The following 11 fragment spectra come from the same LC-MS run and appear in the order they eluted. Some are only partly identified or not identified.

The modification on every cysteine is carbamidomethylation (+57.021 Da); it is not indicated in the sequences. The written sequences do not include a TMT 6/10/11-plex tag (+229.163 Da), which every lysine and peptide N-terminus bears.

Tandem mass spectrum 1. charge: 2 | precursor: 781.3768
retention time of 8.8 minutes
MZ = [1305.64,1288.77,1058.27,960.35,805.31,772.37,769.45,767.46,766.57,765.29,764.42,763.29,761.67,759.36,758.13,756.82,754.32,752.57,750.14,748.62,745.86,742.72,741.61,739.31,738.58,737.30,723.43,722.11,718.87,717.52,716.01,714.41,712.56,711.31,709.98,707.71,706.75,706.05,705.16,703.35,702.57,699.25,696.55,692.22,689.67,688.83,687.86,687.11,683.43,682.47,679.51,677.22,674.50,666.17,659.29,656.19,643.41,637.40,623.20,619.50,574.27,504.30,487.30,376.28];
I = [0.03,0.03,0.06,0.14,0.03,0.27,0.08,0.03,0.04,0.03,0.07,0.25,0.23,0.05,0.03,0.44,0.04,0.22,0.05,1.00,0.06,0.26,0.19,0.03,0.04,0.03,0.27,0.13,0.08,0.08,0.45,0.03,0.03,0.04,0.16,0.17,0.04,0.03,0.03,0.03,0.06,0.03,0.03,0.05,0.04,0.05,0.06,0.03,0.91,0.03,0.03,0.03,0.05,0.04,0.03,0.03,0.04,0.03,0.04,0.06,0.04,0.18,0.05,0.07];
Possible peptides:
1. SGS(ph)ESSVDQK [0.40]
2. SGSES(ph)SVDQK [0.25]
3. SGSESS(ph)VDQK [0.20]
4. S(ph)GSESSVDQK [0.10]
Fragment matches, assuming the first: [(772.37, "precursor-H2O++"), (504.30, "y2"), (960.35, "b8-H3PO4"), (376.28, "y1"), (1058.27, "b8"), (619.50, "y3"), (487.30, "y2-NH3"), (659.29, "b5-H3PO4"), (805.31, "y5"), (739.31, "b5-H2O")]

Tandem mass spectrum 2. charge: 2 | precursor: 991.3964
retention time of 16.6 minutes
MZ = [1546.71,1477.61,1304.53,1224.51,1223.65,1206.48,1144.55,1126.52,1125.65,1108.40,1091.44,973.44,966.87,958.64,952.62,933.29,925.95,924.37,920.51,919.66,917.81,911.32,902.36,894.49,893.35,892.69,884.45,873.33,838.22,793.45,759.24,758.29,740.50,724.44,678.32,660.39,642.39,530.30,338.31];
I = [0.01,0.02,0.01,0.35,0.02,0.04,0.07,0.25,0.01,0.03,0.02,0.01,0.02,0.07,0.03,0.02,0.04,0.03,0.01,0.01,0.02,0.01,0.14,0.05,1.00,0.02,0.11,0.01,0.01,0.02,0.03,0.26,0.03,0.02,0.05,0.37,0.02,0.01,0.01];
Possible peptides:
1. YHGHS(ph)MSDPGVS(ph)YR [0.95]
Chemical formula: C76[13C]4H119N22[15N]O30P2S | Monoisotopic mass: 1980.7794 Da | Stretches of unproven order: Y1-D8, P9-V11, S12-R14
Fragment matches: [(660.39, "y6-H3PO4"), (1224.51, "b8"), (758.29, "y6"), (1126.52, "b8-H3PO4"), (1206.48, "b8-H2O"), (924.37, "b6-H3PO4"), (759.24, "y6 isotope"), (740.50, "y6-H2O"), (793.45, "b5-H3PO4"), (1223.65, "b9-H3PO4"), (1477.61, "b11"), (1546.71, "b12-H3PO4")]

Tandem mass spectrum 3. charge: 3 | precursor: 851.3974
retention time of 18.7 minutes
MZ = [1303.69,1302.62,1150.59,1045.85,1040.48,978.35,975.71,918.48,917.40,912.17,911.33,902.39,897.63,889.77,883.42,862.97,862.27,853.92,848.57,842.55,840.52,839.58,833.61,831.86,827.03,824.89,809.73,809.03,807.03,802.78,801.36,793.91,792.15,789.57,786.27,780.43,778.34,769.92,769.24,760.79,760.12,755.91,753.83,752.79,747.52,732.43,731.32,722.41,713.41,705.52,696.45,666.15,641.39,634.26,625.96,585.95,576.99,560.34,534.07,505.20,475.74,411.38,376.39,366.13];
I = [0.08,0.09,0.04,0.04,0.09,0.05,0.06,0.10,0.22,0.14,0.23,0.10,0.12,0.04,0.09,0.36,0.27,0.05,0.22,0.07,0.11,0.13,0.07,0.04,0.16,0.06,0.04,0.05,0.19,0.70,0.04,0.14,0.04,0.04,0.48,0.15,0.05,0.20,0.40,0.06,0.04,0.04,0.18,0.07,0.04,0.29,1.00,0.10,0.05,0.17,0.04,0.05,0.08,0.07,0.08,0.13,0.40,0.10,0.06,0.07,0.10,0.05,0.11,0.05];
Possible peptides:
1. RGHTAS(ph)ESDEQQWPEEK [0.70]
2. RGHT(ph)ASESDEQQWPEEK [0.25]
3. RGHTASES(ph)DEQQWPEEK [0.05]
Fragment matches, assuming the first: [(731.32, "y4"), (576.99, "b9-H3PO4++"), (769.24, "b12-H3PO4++"), (732.43, "y4 isotope"), (862.27, "b13-H3PO4++"), (911.33, "b13++ or b14-H3PO4++"), (917.40, "y5"), (705.52, "b11-H3PO4++"), (376.39, "y1"), (902.39, "b6-NH3 or b13-H2O++"), (475.74, "b7-H3PO4++"), (918.48, "y5 isotope"), (1302.62, "y8"), (641.39, "b10-H3PO4++"), (625.96, "b9++"), (1303.69, "y8 isotope"), (505.20, "y2"), (634.26, "y3"), (752.79, "y10++"), (975.71, "b15-H3PO4++"), (713.41, "y4-H2O"), (366.13, "y4++"), (411.38, "b6-H3PO4++")]

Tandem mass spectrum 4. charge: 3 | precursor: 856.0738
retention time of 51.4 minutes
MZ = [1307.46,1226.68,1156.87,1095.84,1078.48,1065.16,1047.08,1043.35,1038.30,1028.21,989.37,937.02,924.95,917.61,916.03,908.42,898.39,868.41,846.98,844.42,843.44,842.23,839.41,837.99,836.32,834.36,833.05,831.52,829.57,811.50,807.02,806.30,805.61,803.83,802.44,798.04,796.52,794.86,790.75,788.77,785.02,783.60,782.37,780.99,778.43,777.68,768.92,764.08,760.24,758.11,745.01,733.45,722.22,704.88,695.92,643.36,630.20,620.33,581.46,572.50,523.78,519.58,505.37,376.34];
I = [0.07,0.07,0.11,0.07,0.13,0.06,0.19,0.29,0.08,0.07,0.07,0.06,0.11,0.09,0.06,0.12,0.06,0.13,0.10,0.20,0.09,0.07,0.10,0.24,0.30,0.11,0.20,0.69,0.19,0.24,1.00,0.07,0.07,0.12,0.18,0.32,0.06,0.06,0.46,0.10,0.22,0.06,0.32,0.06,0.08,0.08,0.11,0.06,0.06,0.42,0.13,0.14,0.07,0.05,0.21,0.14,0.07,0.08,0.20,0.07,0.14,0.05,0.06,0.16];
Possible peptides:
1. KQS(ph)FDDNDSEELEDK [0.99]
Chemical formula: C97[13C]12H172N22[15N]3O43P | Monoisotopic mass: 2565.2092 Da | Stretches of unproven order: K1-D6, N7-D8, E13-D14
Fragment matches: [(695.92, "b8-H3PO4++"), (581.46, "b6-H3PO4++"), (1047.08, "b14-H3PO4++"), (376.34, "y1"), (523.78, "b5-H3PO4++"), (733.45, "y4"), (745.01, "b8++"), (1078.48, "y7"), (868.41, "b11-H3PO4++"), (908.42, "b11-H2O++"), (803.83, "b10-H3PO4++"), (924.95, "b12-H3PO4++"), (788.77, "b9++"), (917.61, "b11++ or y13-H2O++"), (620.33, "y3"), (989.37, "b13-H3PO4++"), (1307.46, "y9")]

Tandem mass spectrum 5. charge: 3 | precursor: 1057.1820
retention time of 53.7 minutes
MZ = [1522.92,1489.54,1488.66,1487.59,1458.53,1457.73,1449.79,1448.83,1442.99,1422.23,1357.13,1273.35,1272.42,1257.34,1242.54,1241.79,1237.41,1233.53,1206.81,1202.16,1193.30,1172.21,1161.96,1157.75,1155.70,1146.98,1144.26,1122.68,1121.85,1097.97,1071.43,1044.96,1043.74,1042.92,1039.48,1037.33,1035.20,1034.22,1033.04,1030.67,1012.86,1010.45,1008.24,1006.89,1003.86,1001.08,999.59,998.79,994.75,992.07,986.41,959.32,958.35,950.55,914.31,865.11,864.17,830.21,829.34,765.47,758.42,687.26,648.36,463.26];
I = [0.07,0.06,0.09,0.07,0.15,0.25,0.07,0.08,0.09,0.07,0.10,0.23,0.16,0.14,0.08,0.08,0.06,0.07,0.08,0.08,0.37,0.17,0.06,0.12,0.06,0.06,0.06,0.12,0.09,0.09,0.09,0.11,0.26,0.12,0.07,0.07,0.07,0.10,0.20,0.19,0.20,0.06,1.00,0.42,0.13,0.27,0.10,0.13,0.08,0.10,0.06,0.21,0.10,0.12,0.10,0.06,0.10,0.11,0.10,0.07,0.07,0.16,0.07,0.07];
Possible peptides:
1. IQQGEEEEKESS(ph)GEIEAAPVTGTGR [0.55]
2. IQQGEEEEKES(ph)SGEIEAAPVTGTGR [0.45]
Fragment matches, assuming the first: [(1193.30, "y20++ or b18-H3PO4++"), (1001.08, "b14-H3PO4++"), (1172.21, "b8"), (687.26, "y7"), (1257.34, "y13 or y21++"), (1157.75, "b17-H3PO4++"), (950.55, "y17-H3PO4++"), (958.35, "y10"), (829.34, "y9"), (914.31, "b6"), (1071.43, "y11"), (1121.85, "b16-H3PO4++"), (1242.54, "b18++"), (765.47, "b9++"), (758.42, "y8"), (1161.96, "b16-H2O++")]

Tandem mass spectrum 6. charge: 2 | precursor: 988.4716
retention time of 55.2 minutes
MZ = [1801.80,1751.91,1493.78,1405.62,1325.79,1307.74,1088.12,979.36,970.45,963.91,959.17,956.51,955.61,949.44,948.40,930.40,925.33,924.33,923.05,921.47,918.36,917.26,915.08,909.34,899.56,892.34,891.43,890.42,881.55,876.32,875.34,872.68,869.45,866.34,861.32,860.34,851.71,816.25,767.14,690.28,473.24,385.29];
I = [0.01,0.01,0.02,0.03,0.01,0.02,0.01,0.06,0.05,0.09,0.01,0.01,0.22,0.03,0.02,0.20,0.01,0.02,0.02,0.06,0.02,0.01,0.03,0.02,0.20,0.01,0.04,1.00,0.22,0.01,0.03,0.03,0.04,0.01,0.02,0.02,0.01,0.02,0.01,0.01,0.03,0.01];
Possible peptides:
1. SSS(ph)PVTELASRS(ph)PIR [0.35]
2. SSS(ph)PVT(ph)ELASRSPIR [0.15]
3. S(ph)SSPVTELASRS(ph)PIR [0.10]
4. SS(ph)SPVTELASRS(ph)PIR [0.05]
Fragment matches, assuming the first: [(881.55, "y8-H3PO4"), (899.56, "b7-H3PO4"), (473.24, "b3-H3PO4"), (1405.62, "y12"), (1307.74, "y12-H3PO4"), (1493.78, "b12-H3PO4"), (385.29, "y3"), (1801.80, "b14")]

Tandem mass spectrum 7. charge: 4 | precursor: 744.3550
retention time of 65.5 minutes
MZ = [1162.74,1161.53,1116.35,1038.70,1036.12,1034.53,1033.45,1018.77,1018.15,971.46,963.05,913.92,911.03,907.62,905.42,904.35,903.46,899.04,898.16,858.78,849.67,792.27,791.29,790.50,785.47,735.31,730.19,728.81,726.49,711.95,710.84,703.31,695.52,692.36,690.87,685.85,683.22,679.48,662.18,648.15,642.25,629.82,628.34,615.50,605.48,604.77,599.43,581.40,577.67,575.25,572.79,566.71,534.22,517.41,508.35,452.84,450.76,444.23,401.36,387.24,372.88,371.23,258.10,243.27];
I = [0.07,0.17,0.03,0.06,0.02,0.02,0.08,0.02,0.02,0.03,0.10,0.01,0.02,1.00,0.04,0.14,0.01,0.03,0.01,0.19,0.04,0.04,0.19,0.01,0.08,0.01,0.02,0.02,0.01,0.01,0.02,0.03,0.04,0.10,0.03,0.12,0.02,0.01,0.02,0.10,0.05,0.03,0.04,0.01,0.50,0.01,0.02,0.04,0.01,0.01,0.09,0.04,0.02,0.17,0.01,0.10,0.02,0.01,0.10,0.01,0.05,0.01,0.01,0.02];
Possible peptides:
1. EESSELEQPFAQDTSS(ph)VGPDRK [0.75]
2. EESSELEQPFAQDTS(ph)SVGPDRK [0.20]
Fragment matches, assuming the first: [(907.62, "y14++"), (605.48, "y14+++"), (791.29, "b5"), (858.78, "y13++ or y14-H3PO4++"), (1161.53, "b8"), (517.41, "b7++"), (904.35, "b6"), (685.85, "y10++"), (648.15, "y15+++"), (452.84, "b6++"), (401.36, "y5++"), (785.47, "y12++"), (1033.45, "b7"), (1038.70, "b17-H3PO4++"), (372.88, "y4++"), (905.42, "b6 isotope"), (792.27, "b5 isotope"), (628.34, "y9++"), (971.46, "y15++"), (911.03, "b14++"), (728.81, "y17+++"), (1034.53, "b7 isotope")]

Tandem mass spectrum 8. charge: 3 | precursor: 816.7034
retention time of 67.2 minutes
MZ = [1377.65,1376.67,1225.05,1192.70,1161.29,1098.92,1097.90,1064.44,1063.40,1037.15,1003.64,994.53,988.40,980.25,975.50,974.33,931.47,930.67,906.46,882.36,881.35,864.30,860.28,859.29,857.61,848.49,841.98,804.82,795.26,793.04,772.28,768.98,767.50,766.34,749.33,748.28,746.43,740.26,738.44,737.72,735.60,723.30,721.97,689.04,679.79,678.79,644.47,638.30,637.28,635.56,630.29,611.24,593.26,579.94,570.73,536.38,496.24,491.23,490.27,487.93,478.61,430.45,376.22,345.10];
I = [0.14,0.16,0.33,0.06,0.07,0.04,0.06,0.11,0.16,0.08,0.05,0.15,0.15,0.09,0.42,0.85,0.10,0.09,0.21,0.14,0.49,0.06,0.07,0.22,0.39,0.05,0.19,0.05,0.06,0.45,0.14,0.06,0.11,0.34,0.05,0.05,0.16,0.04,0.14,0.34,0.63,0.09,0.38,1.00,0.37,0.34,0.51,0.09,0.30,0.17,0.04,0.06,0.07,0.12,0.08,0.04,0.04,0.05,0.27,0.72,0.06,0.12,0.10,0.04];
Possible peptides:
1. DTFEHDPSES(ph)IDEFNK [0.85]
2. DTFEHDPS(ph)ESIDEFNK [0.10]
Chemical formula: C98[13C]8H157N22[15N]2O40P | Monoisotopic mass: 2447.0936 Da | Stretches of unproven order: T2-F3, E4-H5
Fragment matches, assuming the first: [(689.04, "y9++ or y10-H3PO4++"), (974.33, "b6"), (487.93, "b6++"), (735.60, "b11-H3PO4++"), (644.47, "b9++"), (881.35, "y5"), (793.04, "b12-H3PO4++"), (975.50, "b6 isotope"), (857.61, "b13-H3PO4++"), (737.72, "y10++"), (678.79, "b10-H3PO4++"), (766.34, "y4"), (637.28, "y3"), (490.27, "y2"), (859.29, "b5"), (906.46, "b13++"), (841.98, "b12++"), (1376.67, "y10-H3PO4"), (1063.40, "y7-H3PO4"), (746.43, "y11-H3PO4++"), (988.40, "b15-H3PO4++"), (994.53, "y6"), (1377.65, "y10-H3PO4 isotope"), (882.36, "y5 isotope"), (579.94, "b8++"), (430.45, "b5++"), (1064.44, "y7-H3PO4 isotope"), (767.50, "y4 isotope"), (376.22, "y1"), (980.25, "b14++"), (638.30, "y3 isotope"), (930.67, "b14-H3PO4++"), (1037.15, "b15++"), (593.26, "b3"), (860.28, "b5 isotope"), (795.26, "y11++"), (748.28, "y4-H2O"), (491.23, "y2 isotope"), (1003.64, "y15-H3PO4++"), (345.10, "b1"), (536.38, "b7++")]

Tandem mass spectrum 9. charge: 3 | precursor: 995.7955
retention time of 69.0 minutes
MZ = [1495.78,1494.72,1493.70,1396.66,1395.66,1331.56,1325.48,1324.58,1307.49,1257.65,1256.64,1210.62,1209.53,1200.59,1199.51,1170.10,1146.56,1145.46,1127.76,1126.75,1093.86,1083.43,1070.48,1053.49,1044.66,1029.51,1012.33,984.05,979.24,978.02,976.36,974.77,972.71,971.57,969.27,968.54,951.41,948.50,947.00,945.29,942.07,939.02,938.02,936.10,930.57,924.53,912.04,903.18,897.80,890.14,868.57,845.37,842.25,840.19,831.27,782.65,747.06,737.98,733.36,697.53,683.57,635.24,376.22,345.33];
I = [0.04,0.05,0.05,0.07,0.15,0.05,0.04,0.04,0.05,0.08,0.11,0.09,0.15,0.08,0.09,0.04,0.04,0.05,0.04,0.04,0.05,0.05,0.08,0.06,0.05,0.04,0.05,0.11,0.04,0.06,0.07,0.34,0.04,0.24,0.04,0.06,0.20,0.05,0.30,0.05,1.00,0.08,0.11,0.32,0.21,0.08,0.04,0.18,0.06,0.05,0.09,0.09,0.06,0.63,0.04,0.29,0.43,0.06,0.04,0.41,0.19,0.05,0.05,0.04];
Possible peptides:
1. DAPSLEEVEGHVADGS(ph)ATEM(ox)GTTK [0.75]
2. DAPSLEEVEGHVADGSAT(ph)EM(ox)GTTK [0.20]
Fragment matches, assuming the first: [(840.19, "b14++"), (747.06, "b12++"), (697.53, "b11++"), (782.65, "b13++ or y5"), (971.57, "b7"), (903.18, "b16-H3PO4++"), (1209.53, "y10-H3PO4"), (1395.66, "y12-H3PO4"), (1256.64, "b10"), (868.57, "b15++"), (1199.51, "b9"), (1210.62, "y10-H3PO4 isotope"), (845.37, "y15-H3PO4++"), (1257.65, "b10 isotope"), (1200.59, "b9 isotope"), (1070.48, "b8"), (1396.66, "y12-H3PO4 isotope"), (1053.49, "b19-H3PO4++"), (1083.43, "y8"), (376.22, "y1"), (1494.72, "y13-H3PO4"), (1493.70, "y12"), (1307.49, "y10"), (345.33, "b1"), (972.71, "b7 isotope"), (1325.48, "y11-H3PO4 isotope"), (1324.58, "y11-H3PO4"), (1495.78, "y13-H3PO4 isotope")]

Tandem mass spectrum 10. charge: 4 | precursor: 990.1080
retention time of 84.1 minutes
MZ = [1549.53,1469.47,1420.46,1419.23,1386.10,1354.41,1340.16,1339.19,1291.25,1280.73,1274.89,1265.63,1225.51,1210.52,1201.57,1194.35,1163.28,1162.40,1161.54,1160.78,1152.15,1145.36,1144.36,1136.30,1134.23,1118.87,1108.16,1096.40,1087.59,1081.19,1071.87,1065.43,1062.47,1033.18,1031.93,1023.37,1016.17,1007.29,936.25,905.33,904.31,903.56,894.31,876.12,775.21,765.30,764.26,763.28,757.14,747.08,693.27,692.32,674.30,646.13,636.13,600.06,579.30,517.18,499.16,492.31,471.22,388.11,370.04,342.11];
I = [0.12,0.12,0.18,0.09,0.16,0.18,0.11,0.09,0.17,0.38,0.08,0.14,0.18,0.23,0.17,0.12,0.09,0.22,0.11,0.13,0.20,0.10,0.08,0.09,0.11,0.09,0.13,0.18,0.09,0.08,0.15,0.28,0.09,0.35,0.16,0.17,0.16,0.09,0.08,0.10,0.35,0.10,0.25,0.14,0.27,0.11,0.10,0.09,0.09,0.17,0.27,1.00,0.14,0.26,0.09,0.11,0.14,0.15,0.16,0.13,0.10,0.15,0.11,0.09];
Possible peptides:
1. VYSLPDGTFS(ph)S(ph)DEDEEEEEEEEEEEEEEET [0.65]
2. VYSLPDGT(ph)FSS(ph)DEDEEEEEEEEEEEEEEET [0.10]
3. VYSLPDGT(ph)FS(ph)SDEDEEEEEEEEEEEEEEET [0.10]
Fragment matches, assuming the first: [(692.32, "b4"), (904.31, "b6"), (693.27, "b4 isotope"), (894.31, "y7"), (1152.15, "y9"), (1225.51, "b19-H3PO4++"), (1096.40, "b17-H3PO4++"), (1354.41, "b21-H3PO4++"), (1023.37, "y8"), (1031.93, "b16-H3PO4++"), (1016.17, "b15++"), (1071.87, "b16-H2O++"), (579.30, "b3"), (674.30, "b4-H2O"), (1265.63, "b19-H2O++"), (492.31, "b2"), (765.30, "y6"), (1134.23, "y9-H2O"), (1145.36, "b17++"), (905.33, "b6 isotope"), (1062.47, "b8"), (636.13, "y5"), (1419.23, "b22-H3PO4++"), (1339.19, "b20++"), (1081.19, "b16++"), (1274.89, "b19++")]

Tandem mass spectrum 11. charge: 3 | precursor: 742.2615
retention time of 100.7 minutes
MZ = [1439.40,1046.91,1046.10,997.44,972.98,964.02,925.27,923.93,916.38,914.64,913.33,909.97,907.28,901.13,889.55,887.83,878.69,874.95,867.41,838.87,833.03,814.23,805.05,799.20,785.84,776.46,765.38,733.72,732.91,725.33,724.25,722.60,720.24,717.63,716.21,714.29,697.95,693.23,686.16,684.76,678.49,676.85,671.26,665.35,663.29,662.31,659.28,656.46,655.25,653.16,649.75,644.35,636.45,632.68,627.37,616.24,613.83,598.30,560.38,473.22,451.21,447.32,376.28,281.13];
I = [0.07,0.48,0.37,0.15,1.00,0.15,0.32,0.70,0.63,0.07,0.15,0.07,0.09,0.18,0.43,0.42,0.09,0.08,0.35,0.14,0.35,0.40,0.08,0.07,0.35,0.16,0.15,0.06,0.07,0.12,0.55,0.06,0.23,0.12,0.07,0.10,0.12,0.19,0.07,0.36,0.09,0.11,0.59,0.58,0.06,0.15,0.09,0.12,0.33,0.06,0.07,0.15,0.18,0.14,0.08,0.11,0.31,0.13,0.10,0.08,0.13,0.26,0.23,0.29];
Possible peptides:
1. EES(ph)EES(ph)DEDMGFGLFD [0.90]
Chemical formula: C84[13C]4H128N17[15N]O43P2S | Monoisotopic mass: 2223.7683 Da | Stretches of unproven order: E1-E5, S6-E8
Fragment matches: [(972.98, "b14++"), (923.93, "b14-H3PO4++"), (916.38, "b13++"), (671.26, "b9-H3PO4++"), (887.83, "b12++"), (814.23, "b11++"), (1046.10, "b15++"), (785.84, "b10++"), (867.41, "b13-H3PO4++"), (655.25, "y6 or b3"), (613.83, "b8-H3PO4++"), (281.13, "y2"), (720.24, "b9++"), (376.28, "y3-H2O"), (901.13, "y8"), (997.44, "b15-H3PO4++"), (765.38, "b11-H3PO4++"), (913.33, "b5"), (964.02, "b14-H2O++"), (838.87, "b12-H3PO4++"), (598.30, "y5"), (451.21, "y4"), (878.69, "b12-H2O++"), (907.28, "b13-H2O++"), (627.37, "a3"), (686.16, "b4-H3PO4"), (1439.40, "b9")]

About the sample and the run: Taxon: Homo sapiens. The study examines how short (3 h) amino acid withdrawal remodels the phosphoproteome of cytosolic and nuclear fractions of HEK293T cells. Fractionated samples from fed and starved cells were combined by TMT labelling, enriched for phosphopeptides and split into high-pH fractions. Conditions of this sample: strain: HEK293T; material: cells; extract: phosphopeptide enrichment (Fe-NTA); fraction: 3. Proteins were proteolysed with trypsin. The instrument in this experiment was Orbitrap Fusion Lumos; ions were fragmented by CID. MS2 resolution: low (0.5 m/z tolerance).